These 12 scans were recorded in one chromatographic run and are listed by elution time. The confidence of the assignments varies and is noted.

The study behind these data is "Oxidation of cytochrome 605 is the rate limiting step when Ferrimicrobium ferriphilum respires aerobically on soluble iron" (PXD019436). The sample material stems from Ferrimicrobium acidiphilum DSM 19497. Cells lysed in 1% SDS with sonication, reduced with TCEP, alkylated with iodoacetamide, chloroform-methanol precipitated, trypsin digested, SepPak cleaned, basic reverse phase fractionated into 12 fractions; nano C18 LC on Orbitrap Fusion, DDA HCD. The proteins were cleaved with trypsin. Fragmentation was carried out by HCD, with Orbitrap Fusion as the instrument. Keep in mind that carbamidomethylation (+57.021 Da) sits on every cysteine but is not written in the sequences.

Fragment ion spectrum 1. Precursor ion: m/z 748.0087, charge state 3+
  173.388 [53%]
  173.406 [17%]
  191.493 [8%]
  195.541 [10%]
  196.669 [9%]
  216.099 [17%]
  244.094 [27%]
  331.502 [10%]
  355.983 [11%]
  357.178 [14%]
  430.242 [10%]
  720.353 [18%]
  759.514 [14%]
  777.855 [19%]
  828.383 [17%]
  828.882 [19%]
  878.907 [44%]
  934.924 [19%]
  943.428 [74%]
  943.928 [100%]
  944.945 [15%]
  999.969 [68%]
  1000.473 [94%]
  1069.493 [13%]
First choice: NEIETTDSDYDREKLQ[Deamidated]ER
Confidence in the match: favoured, 75%
What each peak is:
216.099  a2
244.094  b2
357.178  b3
777.855  y12++
828.383  y13++
828.882  y13++ M+1
878.907  y14++
943.428  y15++
943.928  y15++ M+1
999.969  y16++
1000.473  y16++ M+1

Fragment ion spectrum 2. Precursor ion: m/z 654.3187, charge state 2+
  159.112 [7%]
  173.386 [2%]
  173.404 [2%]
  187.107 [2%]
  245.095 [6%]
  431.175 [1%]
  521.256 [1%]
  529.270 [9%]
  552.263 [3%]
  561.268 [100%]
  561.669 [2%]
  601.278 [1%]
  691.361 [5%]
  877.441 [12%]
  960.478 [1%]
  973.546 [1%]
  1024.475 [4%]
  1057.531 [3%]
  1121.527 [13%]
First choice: SVPM[Oxidation]WGLSGTEK
Confidence in the match: probable, 90%
What each peak is:
159.112  a2
187.107  b2
245.095  internal-PM[Oxidation]
431.175  internal-PM[Oxidation]W
521.256  y5
529.270  y10-CH4SO++
552.263  y10-H2O++
561.268  y10++
601.278  internal-PM[Oxidation]WGL
691.361  y7
877.441  y8
960.478  y9-CH4SO
1024.475  y9
1057.531  y10-CH4SO
1121.527  y10

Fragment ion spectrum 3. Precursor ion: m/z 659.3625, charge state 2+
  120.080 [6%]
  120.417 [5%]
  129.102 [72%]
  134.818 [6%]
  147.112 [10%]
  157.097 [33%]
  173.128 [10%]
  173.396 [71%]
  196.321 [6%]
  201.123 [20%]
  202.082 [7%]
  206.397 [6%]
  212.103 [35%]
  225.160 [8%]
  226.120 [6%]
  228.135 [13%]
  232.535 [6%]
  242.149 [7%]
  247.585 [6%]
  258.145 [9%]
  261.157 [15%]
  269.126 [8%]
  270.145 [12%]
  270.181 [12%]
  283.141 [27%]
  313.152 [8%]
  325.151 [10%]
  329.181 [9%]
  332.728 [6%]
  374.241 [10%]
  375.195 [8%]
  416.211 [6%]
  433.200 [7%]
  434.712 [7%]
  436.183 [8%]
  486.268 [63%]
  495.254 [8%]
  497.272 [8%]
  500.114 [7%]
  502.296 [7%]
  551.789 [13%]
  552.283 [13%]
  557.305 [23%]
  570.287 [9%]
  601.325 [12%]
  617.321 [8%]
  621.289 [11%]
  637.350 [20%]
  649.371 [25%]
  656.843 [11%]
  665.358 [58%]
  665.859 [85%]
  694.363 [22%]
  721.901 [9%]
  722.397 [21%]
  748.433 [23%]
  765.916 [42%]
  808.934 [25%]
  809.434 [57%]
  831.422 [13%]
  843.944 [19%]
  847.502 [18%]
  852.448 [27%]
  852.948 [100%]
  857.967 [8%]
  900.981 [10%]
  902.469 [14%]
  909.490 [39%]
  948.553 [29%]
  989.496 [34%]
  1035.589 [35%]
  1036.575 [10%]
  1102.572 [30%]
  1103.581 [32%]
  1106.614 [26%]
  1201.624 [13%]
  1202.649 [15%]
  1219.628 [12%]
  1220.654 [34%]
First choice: PNASTVVFQLNK
Confidence in the match: secure, 99%
What each peak is:
120.080  imm(F)
129.102  y1-H2O
147.112  y1
212.103  b2
261.157  y2
283.141  b3
374.241  y3
502.296  y4
552.283  b6-H2O
570.287  b6
649.371  y5
748.433  y6
847.502  y7
948.553  y8
1035.589  y9
1106.614  y10
1202.649  y11-H2O
1220.654  y11

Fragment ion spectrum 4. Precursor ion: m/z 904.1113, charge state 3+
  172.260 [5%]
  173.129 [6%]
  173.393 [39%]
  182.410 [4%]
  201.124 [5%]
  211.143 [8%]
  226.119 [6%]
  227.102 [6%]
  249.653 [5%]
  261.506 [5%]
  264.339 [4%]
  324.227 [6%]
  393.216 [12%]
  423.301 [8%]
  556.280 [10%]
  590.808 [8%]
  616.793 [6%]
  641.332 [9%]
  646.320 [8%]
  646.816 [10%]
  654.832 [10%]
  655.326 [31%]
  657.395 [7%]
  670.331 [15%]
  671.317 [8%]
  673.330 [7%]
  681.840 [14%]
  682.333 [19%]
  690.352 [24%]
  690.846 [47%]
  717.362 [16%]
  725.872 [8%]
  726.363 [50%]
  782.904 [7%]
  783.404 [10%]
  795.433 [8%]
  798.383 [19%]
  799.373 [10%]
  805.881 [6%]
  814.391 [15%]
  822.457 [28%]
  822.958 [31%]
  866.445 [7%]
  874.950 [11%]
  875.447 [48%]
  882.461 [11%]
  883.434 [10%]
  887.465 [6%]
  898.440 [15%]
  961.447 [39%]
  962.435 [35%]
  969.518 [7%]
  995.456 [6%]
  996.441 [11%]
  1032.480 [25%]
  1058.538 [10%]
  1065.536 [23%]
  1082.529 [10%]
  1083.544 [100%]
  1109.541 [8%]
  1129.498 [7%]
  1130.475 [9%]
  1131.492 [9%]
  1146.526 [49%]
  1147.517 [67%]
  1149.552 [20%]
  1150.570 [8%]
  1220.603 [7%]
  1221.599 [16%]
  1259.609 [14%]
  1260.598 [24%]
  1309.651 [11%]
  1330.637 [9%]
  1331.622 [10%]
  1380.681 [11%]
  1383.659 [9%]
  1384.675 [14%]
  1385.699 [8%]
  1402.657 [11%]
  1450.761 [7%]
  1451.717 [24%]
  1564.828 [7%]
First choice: no peptide assigned

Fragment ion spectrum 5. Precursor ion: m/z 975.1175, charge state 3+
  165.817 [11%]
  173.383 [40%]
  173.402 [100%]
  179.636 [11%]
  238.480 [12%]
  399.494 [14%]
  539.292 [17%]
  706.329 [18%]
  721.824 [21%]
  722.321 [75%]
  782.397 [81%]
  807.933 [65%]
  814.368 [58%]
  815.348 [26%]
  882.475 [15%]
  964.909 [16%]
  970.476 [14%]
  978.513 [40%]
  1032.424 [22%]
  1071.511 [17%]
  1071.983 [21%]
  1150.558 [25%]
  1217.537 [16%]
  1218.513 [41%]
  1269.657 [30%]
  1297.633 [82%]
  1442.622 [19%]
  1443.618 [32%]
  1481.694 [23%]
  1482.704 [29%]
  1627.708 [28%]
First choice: DGRPLGWPVNGFPSPQGEYYCGVGGQ[Deamidated]K
Confidence in the match: uncertain, 50%
Close rivals: DGRPLGWPVN[Deamidated]GFPSPQGEYYCGVGGQK (outside chance, 35%)
These differ only in where the modification sits.
What each peak is for the first candidate:
539.292  b5
706.329  y7
722.321  y13++
782.397  b7
814.368  y15++
964.909  y18-NH3++
978.513  b9
1218.513  y11
1443.618  y13
1627.708  y15

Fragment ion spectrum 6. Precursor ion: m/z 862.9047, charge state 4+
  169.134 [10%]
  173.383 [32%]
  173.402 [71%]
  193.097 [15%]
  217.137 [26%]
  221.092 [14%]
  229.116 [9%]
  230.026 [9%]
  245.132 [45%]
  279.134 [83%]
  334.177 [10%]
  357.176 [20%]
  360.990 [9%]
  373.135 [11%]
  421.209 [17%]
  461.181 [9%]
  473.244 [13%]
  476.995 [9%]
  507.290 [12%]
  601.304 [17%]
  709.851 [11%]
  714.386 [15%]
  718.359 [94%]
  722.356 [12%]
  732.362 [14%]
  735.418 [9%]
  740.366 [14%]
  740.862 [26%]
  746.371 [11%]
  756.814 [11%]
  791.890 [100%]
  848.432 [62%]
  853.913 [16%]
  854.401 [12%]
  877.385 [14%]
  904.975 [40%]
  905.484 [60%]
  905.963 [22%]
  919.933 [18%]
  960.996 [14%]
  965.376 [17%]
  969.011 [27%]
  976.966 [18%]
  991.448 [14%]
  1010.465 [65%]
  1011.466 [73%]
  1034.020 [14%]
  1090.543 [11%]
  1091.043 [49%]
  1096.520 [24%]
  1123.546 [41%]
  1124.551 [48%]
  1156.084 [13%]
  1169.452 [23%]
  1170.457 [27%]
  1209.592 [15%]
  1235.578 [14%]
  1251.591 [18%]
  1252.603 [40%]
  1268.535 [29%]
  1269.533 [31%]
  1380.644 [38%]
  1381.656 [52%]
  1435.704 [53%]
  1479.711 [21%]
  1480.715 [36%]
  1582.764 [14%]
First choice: SFDGHGNYSFGVNEQ[Deamidated]LIFPEIDYDKIDATR
Confidence in the match: uncertain, 55%
Close rivals: SFDGHGNYSFGVN[Deamidated]EQLIFPEIDYDKIDATR (outside chance, 25%)
These differ only in where the modification sits.
What each peak is for the first candidate:
373.135  internal-NEQ[Deamidated]
709.851  y12-NH3++
718.359  y12++
791.890  y13++
848.432  y14++
877.385  b16++
904.975  y15++
905.484  y15++ M+1
960.996  y16-NH3++
965.376  b9
1034.020  y17++
1091.043  y18++
1096.520  y9
1169.452  b11
1170.457  b11 M+1
1209.592  y10
1268.535  b12
1269.533  b12 M+1
1435.704  y12
1582.764  y13

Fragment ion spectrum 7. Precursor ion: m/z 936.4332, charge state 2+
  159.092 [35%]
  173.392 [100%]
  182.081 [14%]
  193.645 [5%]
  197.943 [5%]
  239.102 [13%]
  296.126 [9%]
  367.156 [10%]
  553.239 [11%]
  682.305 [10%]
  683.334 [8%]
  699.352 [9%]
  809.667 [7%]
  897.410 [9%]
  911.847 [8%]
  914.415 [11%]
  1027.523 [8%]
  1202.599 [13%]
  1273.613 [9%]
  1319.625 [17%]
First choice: ANGSIANASGALYEWAGGY
Confidence in the match: probable, 90%
What each peak is:
159.092  imm(W)
182.081  y1
239.102  y2
296.126  y3
367.156  y4
553.239  y5
682.305  b8-NH3
699.352  b8
897.410  b11-NH3
914.415  b11
1027.523  b12
1319.625  b14

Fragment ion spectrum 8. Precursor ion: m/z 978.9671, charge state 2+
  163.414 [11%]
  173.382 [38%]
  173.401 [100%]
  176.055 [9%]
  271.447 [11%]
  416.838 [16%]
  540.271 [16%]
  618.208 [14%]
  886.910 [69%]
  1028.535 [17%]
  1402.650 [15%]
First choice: IAPSDAENMFDLLTYEK
Confidence in the match: probable, 90%
What each peak is:
540.271  y4
886.910  y15++
1028.535  y8
1402.650  y11

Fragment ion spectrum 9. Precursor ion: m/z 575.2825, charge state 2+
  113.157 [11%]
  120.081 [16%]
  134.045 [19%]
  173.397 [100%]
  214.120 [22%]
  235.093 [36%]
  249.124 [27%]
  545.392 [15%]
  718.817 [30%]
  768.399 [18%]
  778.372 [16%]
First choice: SAVNPLWFTD
Confidence in the match: probable, 90%
What each peak is:
120.081  imm(F)
134.045  y1
235.093  y2
768.399  b7
778.372  y6

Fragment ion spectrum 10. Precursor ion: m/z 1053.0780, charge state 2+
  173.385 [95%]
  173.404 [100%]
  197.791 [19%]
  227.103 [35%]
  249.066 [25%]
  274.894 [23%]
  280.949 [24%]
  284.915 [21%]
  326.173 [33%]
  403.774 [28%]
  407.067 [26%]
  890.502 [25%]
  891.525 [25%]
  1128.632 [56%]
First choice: PEVPLAEQIGLLAELQAEGK
Confidence in the match: uncertain, 60%
What each peak is:
227.103  b2
326.173  b3
890.502  y17++
1128.632  y11

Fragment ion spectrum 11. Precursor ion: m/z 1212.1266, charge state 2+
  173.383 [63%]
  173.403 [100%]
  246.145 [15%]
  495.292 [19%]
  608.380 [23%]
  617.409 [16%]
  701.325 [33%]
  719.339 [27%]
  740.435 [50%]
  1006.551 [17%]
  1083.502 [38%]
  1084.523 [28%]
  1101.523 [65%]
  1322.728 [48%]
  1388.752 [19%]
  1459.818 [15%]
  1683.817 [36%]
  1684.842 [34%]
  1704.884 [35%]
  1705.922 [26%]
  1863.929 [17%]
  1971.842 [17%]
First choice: GDFQIGTPEGVPLGSDIPVNLAIN
Confidence in the match: uncertain, 60%
What each peak is:
246.145  y2
495.292  internal-PVNLA
608.380  internal-PVNLAI
701.325  b7-H2O
719.339  b7
740.435  y7
1083.502  b11-H2O
1101.523  b11
1322.728  y13
1683.817  b17
1704.884  y17

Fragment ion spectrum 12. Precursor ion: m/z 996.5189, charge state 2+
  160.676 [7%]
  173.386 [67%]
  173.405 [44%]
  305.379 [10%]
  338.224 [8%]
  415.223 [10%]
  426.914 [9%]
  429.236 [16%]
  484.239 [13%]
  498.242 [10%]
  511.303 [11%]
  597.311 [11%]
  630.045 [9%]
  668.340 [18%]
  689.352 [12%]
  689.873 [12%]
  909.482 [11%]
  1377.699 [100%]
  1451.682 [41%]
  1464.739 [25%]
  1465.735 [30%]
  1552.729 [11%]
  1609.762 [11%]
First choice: VSLDLSPEELLQAVQDVH
Confidence in the match: probable, 90%
What each peak is:
415.223  b4
429.236  internal-SLDL
597.311  y5
668.340  y6
689.352  y12++
909.482  y8
1377.699  y12
1464.739  y13
1465.735  y13 M+1